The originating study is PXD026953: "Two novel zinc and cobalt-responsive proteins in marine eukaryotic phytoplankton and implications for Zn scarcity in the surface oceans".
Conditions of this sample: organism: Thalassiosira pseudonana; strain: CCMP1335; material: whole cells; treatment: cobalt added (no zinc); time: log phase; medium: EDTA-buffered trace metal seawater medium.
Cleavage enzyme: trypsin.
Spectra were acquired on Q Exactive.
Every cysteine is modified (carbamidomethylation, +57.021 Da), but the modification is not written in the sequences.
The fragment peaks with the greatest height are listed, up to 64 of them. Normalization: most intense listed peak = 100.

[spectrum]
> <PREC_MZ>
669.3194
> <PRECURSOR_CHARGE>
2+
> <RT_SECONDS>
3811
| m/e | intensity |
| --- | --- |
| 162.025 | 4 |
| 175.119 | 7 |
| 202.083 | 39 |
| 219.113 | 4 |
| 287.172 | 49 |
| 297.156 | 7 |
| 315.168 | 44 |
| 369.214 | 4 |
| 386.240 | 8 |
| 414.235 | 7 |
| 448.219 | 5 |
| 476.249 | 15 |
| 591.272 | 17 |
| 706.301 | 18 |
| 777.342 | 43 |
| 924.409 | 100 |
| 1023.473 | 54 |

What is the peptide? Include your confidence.
SGGLVFADDEATR
Probability: 99%

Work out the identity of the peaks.
- y8, 924.409
- y9, 1023.473
- a4, 287.172
- b4, 315.168
- y7, 777.342
- b3, 202.083
- y6, 706.301
- y5, 591.272
- y4, 476.249
- a5, 386.240
- b4-H2O, 297.156
- b5, 414.235
- y1, 175.119
- int(FA), 219.113

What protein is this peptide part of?
Uncharacterized protein (THAPSDRAFT_22180, B8C1H1, Thalassiosira pseudonana), residues 182 to 194.

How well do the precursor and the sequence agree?
Against the calculated m/z of 669.3202, the error is -1.2 ppm.

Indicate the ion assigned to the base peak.
The ion observed at m/z 924.409 is y8. It represents the last 8 residues (FADDEATR), charge 1+.

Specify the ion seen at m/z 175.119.
m/z: 175.119 | Ion: y1 | Description: the last residue (R), charge 1+